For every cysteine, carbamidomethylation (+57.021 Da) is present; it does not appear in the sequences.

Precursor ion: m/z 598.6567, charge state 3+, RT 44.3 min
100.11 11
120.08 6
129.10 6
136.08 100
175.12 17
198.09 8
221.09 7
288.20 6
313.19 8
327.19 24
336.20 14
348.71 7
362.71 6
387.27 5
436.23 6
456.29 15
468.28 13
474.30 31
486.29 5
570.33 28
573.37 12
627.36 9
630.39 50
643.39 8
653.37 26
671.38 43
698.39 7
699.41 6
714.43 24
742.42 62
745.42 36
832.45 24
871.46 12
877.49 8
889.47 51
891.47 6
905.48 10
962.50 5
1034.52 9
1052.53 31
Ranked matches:
1. RVTVNTAYGSN[+0.9840]GVSVLR | 0.99
Mods: deamidation on N11; Molecular formula: C76H128N24O26; Mass error: +2.8 ppm; Matched intensity: 89%; Cleavages seen: 13 of 16; Precursor neutral mass: 1792.948 Da; Stretches of unproven order: R1-V4
Peak identities: 120.08 = b2-NH3++, 136.08 = immonium Y, 175.12 = y1+, 221.09 = internal-YG, 288.20 = y2+, 327.19 = b6-H2O++, 336.20 = b6++, 362.71 = b7-H2O++, 387.27 = y3+, 436.23 = y9-H2O++, 456.29 = b4+, 474.30 = y4+, 570.33 = b5+, 573.37 = y5+, 630.39 = y6+, 643.39 = a6+, 653.37 = b6-H2O+, 671.38 = b6+, 714.43 = a7+, 742.42 = b7+, 745.42 = y7+, 832.45 = y8+, 871.46 = y9-H2O+, 877.49 = a8+, 889.47 = y9+, 905.48 = b8+, 962.50 = b9+, 1034.52 = y10-H2O+, 1052.53 = y10+

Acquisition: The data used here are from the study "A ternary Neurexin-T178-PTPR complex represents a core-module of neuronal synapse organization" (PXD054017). The study covers Mus musculus and Rattus norvegicus. Proteins were digested with trypsin.